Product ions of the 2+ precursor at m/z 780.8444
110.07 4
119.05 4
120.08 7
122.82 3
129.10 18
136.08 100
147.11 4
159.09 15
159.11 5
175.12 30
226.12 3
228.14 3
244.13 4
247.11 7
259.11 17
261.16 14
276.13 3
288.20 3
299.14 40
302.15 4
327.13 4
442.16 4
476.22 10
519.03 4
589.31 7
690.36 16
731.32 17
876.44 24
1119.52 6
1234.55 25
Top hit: YYDNEWTLWDR (99%)
Formula: C73H93N17O22; Calculated monoisotopic mass: 1559.6681 Da; Precursor mass error: +3.9 ppm; Matched intensity: 69%; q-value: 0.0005; Precursor neutral mass: 1559.674 Da; Order not fixed by the main ion series: N4-E5, W9-D10
Interpreted peaks:
m/z 175.12: y1
m/z 476.22: y3
m/z 589.31: y4
m/z 690.36: y5
m/z 876.44: y6
m/z 1119.52: y8
m/z 1234.55: y9
m/z 327.13: b2
m/z 442.16: b3
m/z 299.14: a2
m/z 136.08: immonium Y
m/z 159.09: immonium W

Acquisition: Species sampled: Xenopus laevis. The protease used was trypsin. Instrument: Q Exactive Plus.